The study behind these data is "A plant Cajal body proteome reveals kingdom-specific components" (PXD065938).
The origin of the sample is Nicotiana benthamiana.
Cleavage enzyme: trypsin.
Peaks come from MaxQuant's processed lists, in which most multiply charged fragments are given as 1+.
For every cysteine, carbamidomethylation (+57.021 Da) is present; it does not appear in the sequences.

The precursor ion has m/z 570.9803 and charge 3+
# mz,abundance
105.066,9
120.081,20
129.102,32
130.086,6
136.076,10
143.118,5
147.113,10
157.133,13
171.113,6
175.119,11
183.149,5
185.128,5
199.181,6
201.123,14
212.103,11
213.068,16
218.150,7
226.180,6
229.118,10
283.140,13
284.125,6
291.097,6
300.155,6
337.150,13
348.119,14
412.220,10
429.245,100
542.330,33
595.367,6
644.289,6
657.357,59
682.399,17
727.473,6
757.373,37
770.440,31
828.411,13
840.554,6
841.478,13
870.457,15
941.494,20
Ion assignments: y1 (147.113), y2 (218.150), y4 (429.245), y5 (542.330), y6 (657.357), y7 (770.440), y8 (841.478), b7 (757.373), b8 (870.457), b9 (941.494), y1-H2O (129.102), y1-NH3 (130.086), y2-NH3 (201.123), y4-NH3 (412.220), int(GL-CO) (143.118), int(LA-CO) (157.133), int(GL) (171.113), int(LA) (185.128), int(PN) (212.103), int(LD) (229.118), int(PNA) (283.140), int(DLA) (300.155)
Best hit: IKDGLDDLALDIPNAK [almost certain]
Modified residues: none
Intensity explained: 72%
Bonds covered: 8 of 15